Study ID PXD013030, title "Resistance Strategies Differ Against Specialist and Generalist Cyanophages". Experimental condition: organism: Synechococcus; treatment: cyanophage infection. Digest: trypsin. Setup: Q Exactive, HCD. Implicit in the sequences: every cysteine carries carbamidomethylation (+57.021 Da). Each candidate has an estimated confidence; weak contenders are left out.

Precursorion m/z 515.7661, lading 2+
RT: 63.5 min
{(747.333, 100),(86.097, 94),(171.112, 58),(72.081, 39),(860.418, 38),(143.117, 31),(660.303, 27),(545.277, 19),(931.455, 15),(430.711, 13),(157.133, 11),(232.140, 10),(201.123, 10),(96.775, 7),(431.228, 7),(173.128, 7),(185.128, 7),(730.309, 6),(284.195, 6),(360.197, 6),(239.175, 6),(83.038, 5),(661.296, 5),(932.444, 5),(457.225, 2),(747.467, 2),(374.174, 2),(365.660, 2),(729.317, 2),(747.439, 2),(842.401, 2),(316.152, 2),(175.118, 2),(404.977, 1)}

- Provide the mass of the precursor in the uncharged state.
  By the relation M = (m/z − 1.00728) × 2, M is 1029.518 Da.

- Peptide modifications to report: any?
  Nope.

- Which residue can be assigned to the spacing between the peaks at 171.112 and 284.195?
  A residue mass of 113.084, that of leucine or isoleucine (L/I), matches the observed gap of 113.083.

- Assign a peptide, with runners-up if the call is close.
  #1 VAISDNAQGR | 99%

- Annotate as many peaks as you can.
  175.118 (y1), 232.140 (y2), 360.197 (y3), 545.277 (y5), 660.303 (y6), 747.333 (y7), 374.174 (y7^2), 860.418 (y8), 430.711 (y8^2), 931.455 (y9), 171.112 (b2), 284.195 (b3), 729.317 (y7-H2O), 730.309 (y7-NH3), 365.660 (y7-NH3^2), 842.401 (y8-H2O), 457.225 (y9-H2O^2), 143.117 (a2), 157.133 (AI-CO internal), 173.128 (IS-CO internal), 185.128 (AI internal), 201.123 (IS internal), 72.081 (immonium V), 86.097 (immonium L/I)

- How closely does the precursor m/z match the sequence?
  The calculated value is m/z 515.7674, and the resulting error is -2.6 ppm.

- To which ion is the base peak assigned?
  m/z: 747.333 | Ion: y7 | Description: the last 7 residues (SDNAQGR), charge 1+

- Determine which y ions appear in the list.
  y1, y2, y3, y5, y6, y7, y8 and y9.

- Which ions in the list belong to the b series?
  b2 and b3.